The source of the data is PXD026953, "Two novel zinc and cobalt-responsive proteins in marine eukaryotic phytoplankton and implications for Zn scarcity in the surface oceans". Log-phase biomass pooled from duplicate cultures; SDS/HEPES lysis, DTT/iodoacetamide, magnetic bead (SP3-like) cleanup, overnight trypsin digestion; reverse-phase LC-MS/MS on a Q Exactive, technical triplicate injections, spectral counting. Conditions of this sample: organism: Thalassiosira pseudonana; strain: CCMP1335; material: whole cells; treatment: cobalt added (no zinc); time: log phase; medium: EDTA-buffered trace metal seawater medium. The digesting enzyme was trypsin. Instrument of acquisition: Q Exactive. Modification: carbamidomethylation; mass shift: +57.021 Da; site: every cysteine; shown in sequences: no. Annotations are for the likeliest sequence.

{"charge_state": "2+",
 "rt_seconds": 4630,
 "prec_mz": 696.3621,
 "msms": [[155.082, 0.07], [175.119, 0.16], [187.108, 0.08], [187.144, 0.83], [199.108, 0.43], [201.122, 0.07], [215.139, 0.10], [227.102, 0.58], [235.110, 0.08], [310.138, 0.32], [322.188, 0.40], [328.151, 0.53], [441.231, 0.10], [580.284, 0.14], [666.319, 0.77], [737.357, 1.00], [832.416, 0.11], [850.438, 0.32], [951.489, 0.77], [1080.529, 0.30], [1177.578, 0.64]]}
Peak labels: 175.119: y1, 187.144: a2, 199.108: internal-PE-CO, 215.139: b2, 227.102: internal-PE, 310.138: internal-PET-H2O, 322.188: y2, 328.151: internal-PET, 441.231: b4, 580.284: y11-H2O^2, 666.319: y6, 737.357: y7, 850.438: y8, 951.489: y9, 1080.529: y10, 1177.578: y11
Ranking:
1. TLPETLAGSAEFR (high)
Molecular formula: C61H98N16O21 | Mass error: +0.3 ppm | Explained intensity: 95% | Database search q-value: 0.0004 | Precursor neutral mass: 1390.710 Da